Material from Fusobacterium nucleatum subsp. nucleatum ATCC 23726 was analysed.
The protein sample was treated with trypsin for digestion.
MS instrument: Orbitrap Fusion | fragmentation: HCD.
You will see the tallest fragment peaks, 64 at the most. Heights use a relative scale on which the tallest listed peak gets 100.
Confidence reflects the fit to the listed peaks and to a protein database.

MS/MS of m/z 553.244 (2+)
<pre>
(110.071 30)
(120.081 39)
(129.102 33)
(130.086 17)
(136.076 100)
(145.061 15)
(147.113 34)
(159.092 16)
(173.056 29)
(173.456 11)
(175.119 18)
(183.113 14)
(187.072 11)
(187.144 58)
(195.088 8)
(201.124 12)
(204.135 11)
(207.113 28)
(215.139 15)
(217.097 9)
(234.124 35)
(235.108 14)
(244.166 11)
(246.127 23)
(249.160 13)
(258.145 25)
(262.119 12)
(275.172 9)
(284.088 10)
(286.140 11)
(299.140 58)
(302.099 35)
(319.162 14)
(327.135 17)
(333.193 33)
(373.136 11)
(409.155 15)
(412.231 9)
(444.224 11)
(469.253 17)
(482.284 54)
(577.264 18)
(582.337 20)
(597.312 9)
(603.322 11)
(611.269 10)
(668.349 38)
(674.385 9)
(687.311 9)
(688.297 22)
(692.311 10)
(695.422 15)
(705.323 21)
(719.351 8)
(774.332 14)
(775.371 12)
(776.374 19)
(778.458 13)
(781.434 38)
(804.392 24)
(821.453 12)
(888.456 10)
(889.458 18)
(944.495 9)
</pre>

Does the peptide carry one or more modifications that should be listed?
Nope.

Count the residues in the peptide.
Length: 9 residues.

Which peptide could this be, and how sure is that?
DGEVQDEWK (prob. 99%)

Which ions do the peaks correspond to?
147.113,y1
333.193,y2
577.264,y4
705.323,y5
804.392,y6
173.056,b2
302.099,b3
129.102,y1-H2O
130.086,y1-NH3
444.224,y3-H2O
687.311,y5-H2O
688.297,y5-NH3
284.088,b3-H2O
145.061,a2
286.140,int. GEV
373.136,int. QDE
159.092,W immonium

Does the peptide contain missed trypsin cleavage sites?
No missed sites.

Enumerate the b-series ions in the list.
b2 and b3.

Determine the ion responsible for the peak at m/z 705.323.
m/z 705.323 is assigned as y5, that is, the last 5 residues (QDEWK), charge 1+.